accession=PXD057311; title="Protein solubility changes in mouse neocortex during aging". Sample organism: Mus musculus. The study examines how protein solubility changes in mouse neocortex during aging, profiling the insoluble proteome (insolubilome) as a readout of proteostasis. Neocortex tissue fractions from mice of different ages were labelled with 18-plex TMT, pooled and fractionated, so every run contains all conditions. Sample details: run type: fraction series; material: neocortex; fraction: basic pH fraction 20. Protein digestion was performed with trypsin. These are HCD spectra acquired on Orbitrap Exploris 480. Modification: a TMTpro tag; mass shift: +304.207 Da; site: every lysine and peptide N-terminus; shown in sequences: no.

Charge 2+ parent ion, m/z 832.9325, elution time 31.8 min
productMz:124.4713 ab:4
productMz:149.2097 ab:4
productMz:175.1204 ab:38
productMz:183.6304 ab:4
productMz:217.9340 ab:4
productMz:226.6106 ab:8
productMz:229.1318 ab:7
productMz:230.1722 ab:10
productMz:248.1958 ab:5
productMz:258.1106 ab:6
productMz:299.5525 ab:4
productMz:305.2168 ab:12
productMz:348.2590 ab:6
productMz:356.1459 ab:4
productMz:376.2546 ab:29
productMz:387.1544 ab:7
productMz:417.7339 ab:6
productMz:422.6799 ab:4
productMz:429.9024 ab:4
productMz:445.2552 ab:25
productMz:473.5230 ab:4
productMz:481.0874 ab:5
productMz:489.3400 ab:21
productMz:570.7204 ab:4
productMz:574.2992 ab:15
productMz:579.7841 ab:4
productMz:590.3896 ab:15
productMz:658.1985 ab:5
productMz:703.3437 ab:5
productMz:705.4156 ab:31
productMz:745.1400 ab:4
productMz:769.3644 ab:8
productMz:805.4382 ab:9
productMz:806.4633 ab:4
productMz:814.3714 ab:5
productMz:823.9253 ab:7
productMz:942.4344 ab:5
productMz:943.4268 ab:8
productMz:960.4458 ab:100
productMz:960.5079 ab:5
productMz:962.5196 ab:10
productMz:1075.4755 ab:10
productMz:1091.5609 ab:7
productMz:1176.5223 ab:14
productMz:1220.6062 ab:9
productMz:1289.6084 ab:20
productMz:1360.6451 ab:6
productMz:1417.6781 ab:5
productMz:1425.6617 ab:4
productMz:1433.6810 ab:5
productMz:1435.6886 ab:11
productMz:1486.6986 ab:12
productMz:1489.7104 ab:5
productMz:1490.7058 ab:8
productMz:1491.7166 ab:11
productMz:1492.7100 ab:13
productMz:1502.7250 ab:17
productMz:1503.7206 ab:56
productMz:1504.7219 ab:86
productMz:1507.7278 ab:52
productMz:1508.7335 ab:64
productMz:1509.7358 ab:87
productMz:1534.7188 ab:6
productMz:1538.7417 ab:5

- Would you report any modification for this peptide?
  Nope.

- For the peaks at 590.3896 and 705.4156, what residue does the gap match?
  Gap: 115.0260 | Match: aspartate (D) | Residue mass: 115.0269

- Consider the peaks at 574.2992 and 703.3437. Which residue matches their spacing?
  Observed 129.0445, residue mass 129.0426, matched to glutamate (E).

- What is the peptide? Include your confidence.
  ALTDEQEEQAAR [0.99]

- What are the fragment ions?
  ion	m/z
y1	175.12
y4	445.26
y5	574.30
y6	703.34
y8	960.45
y9	1075.48
y10	1176.52
y11	1289.61
b1	376.25
b2	489.34
b3	590.39
b4	705.42
b6	962.52
b7	1091.56
b8	1220.61
y2-NH3	229.13
y7-NH3	814.37
y8-H2O	942.43
y8-NH3	943.43
a1	348.26
parent-H2O 2+	823.93
internal EQ	258.11
internal EQE	387.15
cleaved tag	305.22

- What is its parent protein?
  PHD finger protein 24 (Phf24, Q80TL4), residues 239 to 250.

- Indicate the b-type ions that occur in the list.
  b1, b2, b3, b4, b6, b7 and b8.